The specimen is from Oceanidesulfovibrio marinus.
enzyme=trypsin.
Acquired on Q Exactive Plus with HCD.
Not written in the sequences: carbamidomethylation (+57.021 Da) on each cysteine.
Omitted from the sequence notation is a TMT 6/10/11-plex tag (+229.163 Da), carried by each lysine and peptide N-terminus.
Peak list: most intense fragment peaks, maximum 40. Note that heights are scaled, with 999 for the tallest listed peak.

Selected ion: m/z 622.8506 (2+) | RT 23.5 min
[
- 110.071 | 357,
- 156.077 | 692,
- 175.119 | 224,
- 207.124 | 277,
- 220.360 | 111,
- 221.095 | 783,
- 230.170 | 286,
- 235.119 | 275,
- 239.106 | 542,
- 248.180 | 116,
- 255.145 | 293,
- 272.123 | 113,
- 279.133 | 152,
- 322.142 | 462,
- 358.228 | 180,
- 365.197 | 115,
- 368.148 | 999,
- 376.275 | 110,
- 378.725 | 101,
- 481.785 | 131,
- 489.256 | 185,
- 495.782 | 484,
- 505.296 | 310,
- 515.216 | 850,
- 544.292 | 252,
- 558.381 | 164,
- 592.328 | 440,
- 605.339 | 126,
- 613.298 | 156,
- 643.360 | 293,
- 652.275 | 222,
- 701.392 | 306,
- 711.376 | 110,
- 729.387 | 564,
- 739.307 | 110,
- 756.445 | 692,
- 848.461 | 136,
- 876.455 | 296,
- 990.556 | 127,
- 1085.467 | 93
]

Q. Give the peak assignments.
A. 156.077 = y1+ +H | 255.145 = y2+ +V | 489.256 = y4+ +PH | 544.292 = b3+ +AQD | 643.360 = b4+ +V | 756.445 = b5+ +L | 990.556 = b7+ +PH | 495.782 = b7++ | 110.071 = imm(H) | 230.170 = tag ion

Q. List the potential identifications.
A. AQDVLPHVH 95%